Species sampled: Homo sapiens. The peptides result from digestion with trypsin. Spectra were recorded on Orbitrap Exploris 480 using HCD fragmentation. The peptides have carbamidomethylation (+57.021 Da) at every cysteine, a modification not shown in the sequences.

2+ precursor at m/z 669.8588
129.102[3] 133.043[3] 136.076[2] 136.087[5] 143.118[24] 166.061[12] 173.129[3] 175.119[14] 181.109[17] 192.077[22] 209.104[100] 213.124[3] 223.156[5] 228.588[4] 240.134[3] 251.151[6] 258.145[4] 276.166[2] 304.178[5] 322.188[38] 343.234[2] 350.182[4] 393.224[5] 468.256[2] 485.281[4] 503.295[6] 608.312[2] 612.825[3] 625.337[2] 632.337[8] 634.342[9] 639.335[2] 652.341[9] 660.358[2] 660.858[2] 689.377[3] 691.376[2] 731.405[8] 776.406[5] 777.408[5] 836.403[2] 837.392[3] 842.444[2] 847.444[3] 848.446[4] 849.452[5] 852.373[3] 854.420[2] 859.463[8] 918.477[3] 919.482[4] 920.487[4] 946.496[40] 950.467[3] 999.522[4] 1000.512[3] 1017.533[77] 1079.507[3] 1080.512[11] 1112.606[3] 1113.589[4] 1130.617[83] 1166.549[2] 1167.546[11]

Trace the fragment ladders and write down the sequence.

Precursor m/z = 669.8588, charge = 2+, neutral mass = 1337.703 Da.

y series, read from the C-terminus, starting from water plus a proton (19.018):
y1 175.119: +156.101 = R
y2 276.166: +101.047 = T
y4 503.295: +227.129 = a gap (could be A + R, or L/I + N, or Q + V, in either order)
y5 632.337: +129.042 = E
y6 731.405: +99.068 = V
y7 859.463: +128.058 = Q
y8 946.496: +87.033 = S
y9 1017.533: +71.037 = A
y10 1130.617: +113.084 = L/I
Spacing between the final y ion and MH+: 208.09 = a gap (could be A + H, in either order)

b series, N-terminal end first, starting from the mass of a proton (1.007):
b2 209.104: +208.097 = a gap (could be A + H, in either order)
b3 322.188: +113.084 = L/I
b4 393.224: +71.036 = A
b6 608.312: +215.088 = a gap (could be N + T, or Q + S, in either order)
b? 950.467: +342.155 = a gap (residues unknown)
Step from the final b ion to the whole peptide (MH+ - H2O): 370.23 = a gap (residues unknown)

b 950.467 plus y 503.295 differs from the neutral mass plus two protons by 114.04 = N
b 950.467 plus y 276.166 differs from the neutral mass plus two protons by 113.08 = L/I

Sequence with mass gaps: <gap 208.097>LASQVENLTR. Any L could be I.

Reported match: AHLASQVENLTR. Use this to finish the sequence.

AH accounts for the 208.097 gap (calc. 208.096).
Calculated mass 1337.705 Da; observed 1337.703 Da.

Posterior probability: 99%
Fragment ions: 175.119 -> y1 +R; 276.166 -> y2 +T; 503.295 -> y4 +NL; 632.337 -> y5 +E; 731.405 -> y6 +V; 859.463 -> y7 +Q; 946.496 -> y8 +S; 1017.533 -> y9 +A; 1130.617 -> y10 +L; 634.342 -> y11++ +H; 209.104 -> b2 +AH; 322.188 -> b3 +L; 393.224 -> b4 +A; 608.312 -> b6 +SQ; 950.467 -> b9 +VEN; 485.281 -> y4-H2O; 842.444 -> y7-NH3; 999.522 -> y9-H2O; 1000.512 -> y9-NH3; 1112.606 -> y10-H2O; 1113.589 -> y10-NH3; 625.337 -> y11-H2O++; 304.178 -> b3-H2O; 689.377 -> b7-H2O; 181.109 -> a2; 660.858 -> precursor-H2O++; 223.156 -> internal-HL-CO; 251.151 -> internal-HL